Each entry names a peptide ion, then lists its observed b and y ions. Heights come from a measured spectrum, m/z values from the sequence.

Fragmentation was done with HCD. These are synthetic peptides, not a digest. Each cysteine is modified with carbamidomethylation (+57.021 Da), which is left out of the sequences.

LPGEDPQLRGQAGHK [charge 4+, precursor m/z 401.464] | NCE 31
147.1128=0.46 (y_1)
211.1441=0.10 (b_2)
268.1656=0.06 (b_3)
284.1717=0.08 (y_2)
341.1932=0.09 (y_3)
364.5405=0.18 (y_10^3+)
377.2094=0.17 (y_7^2+)
412.2303=0.21 (y_4)
433.7514=0.83 (y_8^2+)
497.2551=0.17 (y_14^3+)
497.7807=0.39 (y_9^2+)
503.7694=0.04 (b_9^2+)
512.2351=0.47 (b_5)
546.3071=1.00 (y_10^2+)
596.3094=0.05 (b_11^2+)
597.3104=0.15 (y_6)
603.8206=0.14 (y_11^2+)
668.3419=0.07 (y_12^2+)
696.8525=0.26 (y_13^2+)

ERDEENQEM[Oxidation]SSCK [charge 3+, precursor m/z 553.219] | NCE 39
147.1128=0.42 (y_1)
286.1510=0.12 (b_2)
307.1435=0.87 (y_2)
394.1755=0.54 (y_3)
401.1779=0.52 (b_3)
481.2075=1.00 (y_4)
530.2205=0.80 (b_4)
628.2429=0.56 (y_5)
659.2631=0.93 (b_5)
756.2723=0.35 (b_12^2+)
757.2855=0.37 (y_6)
773.3060=0.72 (b_6)
901.3646=0.12 (b_7)

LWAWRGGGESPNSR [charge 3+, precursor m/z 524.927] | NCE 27
175.1190=0.01 (y_1)
237.1270=0.01 (y_4^2+)
262.1510=0.01 (y_2)
280.6430=0.01 (y_5^2+)
300.1707=0.08 (b_2)
357.1977=0.01 (b_5^2+)
371.2078=0.01 (b_3)
376.1939=0.01 (y_3)
414.2192=0.01 (b_7^2+)
473.2467=0.02 (y_4)
507.2512=0.01 (b_9^2+)
508.7470=0.01 (y_10^2+)
560.2787=0.02 (y_5)
601.7867=0.11 (y_11^2+)
637.3052=1.00 (y_12^2+)
689.3213=0.01 (y_6)
730.3449=0.27 (y_13^2+)
746.3428=0.01 (y_7)
860.3857=0.01 (y_9)
1013.4952=0.01 (b_9)
1100.5272=0.01 (b_10)

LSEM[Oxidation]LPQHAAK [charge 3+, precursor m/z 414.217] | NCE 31
147.1128=0.48 (y_1)
201.1234=0.19 (b_2)
218.1499=0.11 (y_2)
289.1870=0.10 (y_3)
326.1823=0.17 (y_6^2+)
382.7243=0.07 (y_7^2+)
426.2459=0.17 (y_4)
456.2420=0.11 (y_8^2+)
477.2014=0.06 (b_4)
512.2501=0.05 (b_9^2+)
554.3045=0.07 (y_5)
564.2793=0.26 (y_10^2+)
651.3573=1.00 (y_6)
764.4413=0.23 (y_7)
911.4767=0.07 (y_8)

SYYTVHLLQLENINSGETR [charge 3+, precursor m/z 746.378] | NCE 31
175.1190=0.16 (y_1)
251.1026=0.24 (b_2)
276.1666=0.21 (y_2)
405.2092=0.03 (y_3)
414.1660=0.04 (b_3)
462.2307=0.16 (y_4)
515.2136=0.03 (b_4)
549.2627=0.36 (y_5)
553.2875=0.10 (b_9^2+)
609.8295=0.03 (b_10^2+)
663.3057=1.00 (y_6)
751.3409=0.11 (b_6)
776.3897=0.27 (y_7)
787.9143=0.03 (b_13^2+)
812.4261=0.08 (y_14^2+)
864.4250=0.25 (b_7)
890.4326=0.58 (y_8)
912.4841=0.03 (y_16^2+)
977.5091=0.25 (b_8)
994.0158=0.09 (y_17^2+)
1019.4752=0.24 (y_9)
1105.5676=0.33 (b_9)
1132.5593=0.11 (y_10)
1218.6517=0.08 (b_10)
1260.6179=0.08 (y_11)
1347.6943=0.08 (b_11)
1373.7019=0.07 (y_12)
1461.7373=0.07 (b_12)
1486.7860=0.02 (y_13)

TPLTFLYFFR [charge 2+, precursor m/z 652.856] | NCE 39
175.1190=0.42 (y_1)
199.1077=0.49 (b_2)
312.1918=0.30 (b_3)
322.1874=0.08 (y_2)
413.2395=0.09 (b_4)
469.2558=0.17 (y_3)
560.3079=0.03 (b_5)
632.3191=0.40 (y_4)
745.4032=0.43 (y_5)
892.4716=0.64 (y_6)
993.5193=1.00 (y_7)
1106.6033=0.48 (y_8)
1203.6561=0.07 (y_9)